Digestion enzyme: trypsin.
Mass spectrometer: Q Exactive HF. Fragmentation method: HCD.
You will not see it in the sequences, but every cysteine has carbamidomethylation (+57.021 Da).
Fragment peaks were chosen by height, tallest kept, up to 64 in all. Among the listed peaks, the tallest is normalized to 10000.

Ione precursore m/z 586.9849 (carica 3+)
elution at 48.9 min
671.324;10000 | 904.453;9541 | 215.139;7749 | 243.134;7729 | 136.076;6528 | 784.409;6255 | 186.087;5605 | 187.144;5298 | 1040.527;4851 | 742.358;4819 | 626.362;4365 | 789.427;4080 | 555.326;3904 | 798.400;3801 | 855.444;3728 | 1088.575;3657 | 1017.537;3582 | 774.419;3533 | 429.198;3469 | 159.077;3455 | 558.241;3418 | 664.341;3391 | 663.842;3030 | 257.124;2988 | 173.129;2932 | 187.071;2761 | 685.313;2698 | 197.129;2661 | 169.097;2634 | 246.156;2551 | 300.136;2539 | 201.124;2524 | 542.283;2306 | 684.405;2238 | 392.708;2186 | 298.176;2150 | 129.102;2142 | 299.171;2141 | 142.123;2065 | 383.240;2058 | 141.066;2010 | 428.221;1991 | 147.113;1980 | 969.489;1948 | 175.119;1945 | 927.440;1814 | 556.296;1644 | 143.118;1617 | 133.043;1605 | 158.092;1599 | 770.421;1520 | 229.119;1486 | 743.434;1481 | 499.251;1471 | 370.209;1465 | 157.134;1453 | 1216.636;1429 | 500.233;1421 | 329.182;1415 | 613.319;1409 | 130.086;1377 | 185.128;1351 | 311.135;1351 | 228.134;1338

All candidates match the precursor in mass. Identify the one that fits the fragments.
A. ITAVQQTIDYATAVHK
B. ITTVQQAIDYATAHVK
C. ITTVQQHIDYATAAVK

Choice B (ITTVQQAIDYATAHVK).

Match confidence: almost certain
Peak identities:
y1	147.113
y3	383.240
y5	555.326
y6	626.362
y7	789.427
y8	904.453
y9	1017.537
y10	1088.575
y11	1216.636
b2	215.139
y1-H2O	129.102
y1-NH3	130.086
y12-H2O^2	663.842
y12-NH3^2	664.341
b2-H2O	197.129
b3-H2O	298.176
b15-NH3^2	798.400
a2	187.144
int(TVQ)	329.182
Y immonium	136.076